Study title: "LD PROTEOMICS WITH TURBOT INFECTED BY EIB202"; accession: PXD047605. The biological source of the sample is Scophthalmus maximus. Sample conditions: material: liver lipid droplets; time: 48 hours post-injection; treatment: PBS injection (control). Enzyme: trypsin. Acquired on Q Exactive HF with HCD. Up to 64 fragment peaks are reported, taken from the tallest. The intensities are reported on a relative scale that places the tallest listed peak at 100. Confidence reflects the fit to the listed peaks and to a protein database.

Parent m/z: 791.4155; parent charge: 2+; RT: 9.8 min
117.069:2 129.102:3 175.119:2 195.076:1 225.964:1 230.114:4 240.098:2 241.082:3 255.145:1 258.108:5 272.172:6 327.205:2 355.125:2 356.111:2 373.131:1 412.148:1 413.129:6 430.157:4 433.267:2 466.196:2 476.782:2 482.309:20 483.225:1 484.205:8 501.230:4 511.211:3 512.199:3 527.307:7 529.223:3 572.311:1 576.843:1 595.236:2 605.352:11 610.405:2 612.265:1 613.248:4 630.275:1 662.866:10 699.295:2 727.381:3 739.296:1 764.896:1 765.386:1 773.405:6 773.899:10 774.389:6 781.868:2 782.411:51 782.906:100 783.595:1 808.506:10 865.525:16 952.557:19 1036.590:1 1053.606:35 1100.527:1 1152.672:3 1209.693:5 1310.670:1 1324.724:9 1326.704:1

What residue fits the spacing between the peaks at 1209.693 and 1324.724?
The step is 115.031; aspartate (D) has residue mass 115.027 and matches it.

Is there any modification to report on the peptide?
None.

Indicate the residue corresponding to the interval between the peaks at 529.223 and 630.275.
The separation is 101.052, consistent with threonine (T) at residue mass 101.048.

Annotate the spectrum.
y1+ +R 175.12 | y2+ +P 272.17 | y4+ +PL 482.31 | y5+ +K 610.41 | y7+ +PT 808.51 | y8+ +G 865.53 | y8++ 433.27 | y9+ +S 952.56 | y9++ 476.78 | y10+ +T 1053.61 | y10++ 527.31 | y11+ +V 1152.67 | y11++ 576.84 | y12+ +G 1209.69 | y12++ 605.35 | y13+ +D 1324.72 | y13++ 662.87 | y14++ +E 727.38 | b2+ +QE 258.11 | b3+ +D 373.13 | b4+ +G 430.16 | b5+ +V 529.22 | b6+ +T 630.28 | b11+ 1100.53 | b13+ +PL 1310.67 | y2-NH3+ 255.15 | y10-NH3+ 1036.59 | b2-H2O+ 240.10 | b2-NH3+ 241.08 | b3-H2O+ 355.13 | b3-NH3+ 356.11 | b4-H2O+ 412.15 | b4-NH3+ 413.13 | b5-H2O+ 511.21 | b5-NH3+ 512.20 | b6-H2O+ 612.27 | b6-NH3+ 613.25 | b7-H2O+ 699.30 | a2+ 230.11 | a5+ 501.23 | p-H2O++ 782.41 | p-NH3++ 782.91 | int(PTK) 327.21

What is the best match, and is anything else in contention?
QEDGVTSGPTKPLPR
Estimated confidence: 99%
Not ruled out: nothing close

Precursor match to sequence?
Calculation gives m/z 791.4152, hence an error of +0.4 ppm.

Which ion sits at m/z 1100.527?
The m/z 1100.527 peak is b11+, meaning the first 11 residues (QEDGVTSGPTK), charge 1+.